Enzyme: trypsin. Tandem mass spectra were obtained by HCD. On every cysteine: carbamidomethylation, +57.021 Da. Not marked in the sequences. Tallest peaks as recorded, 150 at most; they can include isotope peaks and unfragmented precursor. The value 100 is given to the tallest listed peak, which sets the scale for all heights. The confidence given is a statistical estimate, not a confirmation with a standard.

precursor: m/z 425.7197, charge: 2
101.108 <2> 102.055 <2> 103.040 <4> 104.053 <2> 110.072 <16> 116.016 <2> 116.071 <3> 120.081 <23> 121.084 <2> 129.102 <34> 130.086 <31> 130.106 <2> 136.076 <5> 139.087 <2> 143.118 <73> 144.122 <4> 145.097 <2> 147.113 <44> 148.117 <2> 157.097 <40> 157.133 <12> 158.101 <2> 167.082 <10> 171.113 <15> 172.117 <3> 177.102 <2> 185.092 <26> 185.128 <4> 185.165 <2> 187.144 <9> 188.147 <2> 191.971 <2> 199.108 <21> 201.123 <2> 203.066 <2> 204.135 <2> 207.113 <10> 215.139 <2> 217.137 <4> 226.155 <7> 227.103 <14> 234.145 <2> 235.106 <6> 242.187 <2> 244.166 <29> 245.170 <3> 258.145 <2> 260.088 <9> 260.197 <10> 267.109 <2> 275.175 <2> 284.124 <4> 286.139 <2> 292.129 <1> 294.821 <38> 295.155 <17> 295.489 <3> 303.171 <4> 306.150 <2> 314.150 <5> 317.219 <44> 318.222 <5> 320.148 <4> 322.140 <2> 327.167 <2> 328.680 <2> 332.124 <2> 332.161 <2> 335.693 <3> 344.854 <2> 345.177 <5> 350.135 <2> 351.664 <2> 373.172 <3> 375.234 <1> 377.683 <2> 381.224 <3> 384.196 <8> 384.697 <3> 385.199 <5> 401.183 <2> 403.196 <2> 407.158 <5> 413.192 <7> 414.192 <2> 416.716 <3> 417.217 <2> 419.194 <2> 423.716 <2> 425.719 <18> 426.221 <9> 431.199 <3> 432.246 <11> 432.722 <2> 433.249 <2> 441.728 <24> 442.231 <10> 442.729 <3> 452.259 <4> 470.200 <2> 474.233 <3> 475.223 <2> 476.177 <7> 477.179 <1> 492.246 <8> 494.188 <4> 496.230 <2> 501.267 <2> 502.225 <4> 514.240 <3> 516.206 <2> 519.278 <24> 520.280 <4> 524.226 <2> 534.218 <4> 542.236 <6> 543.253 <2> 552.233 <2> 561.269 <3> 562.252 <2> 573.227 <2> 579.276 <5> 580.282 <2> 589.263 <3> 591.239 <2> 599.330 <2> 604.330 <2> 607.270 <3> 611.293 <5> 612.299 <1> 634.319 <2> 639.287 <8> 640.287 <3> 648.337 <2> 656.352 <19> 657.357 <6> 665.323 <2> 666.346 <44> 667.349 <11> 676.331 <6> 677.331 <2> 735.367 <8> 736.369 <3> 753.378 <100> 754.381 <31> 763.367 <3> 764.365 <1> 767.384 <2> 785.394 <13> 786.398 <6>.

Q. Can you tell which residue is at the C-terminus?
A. The residue is lysine (K).

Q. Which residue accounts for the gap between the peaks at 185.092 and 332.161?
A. Here the gap is 147.069, a match for phenylalanine (F) with its residue mass of 147.068.

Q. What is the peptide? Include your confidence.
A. {"PSFSDGLK": 0.99}

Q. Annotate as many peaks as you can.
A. 753.378 is y7+; 143.118 is int. GL-CO; 147.113 is y1+; 317.219 is y3+; 666.346 is y6+; 157.097 is a2+; 129.102 is y1-H2O+; 130.086 is y1-NH3+; 754.381 is y7+ isotope; 185.092 is b2+; 519.278 is y5+; 120.081 is F immonium; 425.719 is precursor++; 171.113 is int. GL; 667.349 is y6+ isotope; 432.246 is y4+; 167.082 is b2-H2O+; 260.197 is y2+; 260.088 is int. SDG; 426.221 is precursor++ isotope; 735.367 is y7-H2O+; 318.222 is y3+ isotope; 407.158 is int. FSDG; 314.150 is b3-H2O+; 534.218 is b5+; 144.122 is int. GL-CO isotope; 520.280 is y5+ isotope; 373.172 is int. SDGL; 736.369 is y7-H2O+ isotope; 416.716 is precursor-H2O++; 172.117 is int. GL isotope; 501.267 is y5-H2O+; 648.337 is y6-H2O+; 516.206 is b5-H2O+; 148.117 is y1+ isotope; 573.227 is b6-H2O+; 286.139 is int. DGL; 130.106 is y1-H2O+ isotope; 332.124 is int. FSD-H2O; 401.183 is b4-H2O+; 242.187 is y2-H2O+; 591.239 is b6+; 121.084 is F immonium isotope; 419.194 is b4+; 433.249 is y4+ isotope; 158.101 is a2+ isotope; 203.066 is int. SD; 101.108 is K immonium; 350.135 is int. FSD; 332.161 is b3+; 417.217 is precursor-H2O++ isotope; 322.140 is int. SFS

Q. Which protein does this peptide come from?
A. Integrin beta-4 (ITGB4, P16144), residues 438 to 445.

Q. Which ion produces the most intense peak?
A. The ion observed at m/z 753.378 is y7+. It represents the last 7 residues (SFSDGLK), charge 1+.

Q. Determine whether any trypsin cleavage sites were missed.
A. None were missed.

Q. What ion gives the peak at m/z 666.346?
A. The m/z 666.346 peak is y6+, meaning the last 6 residues (FSDGLK), charge 1+.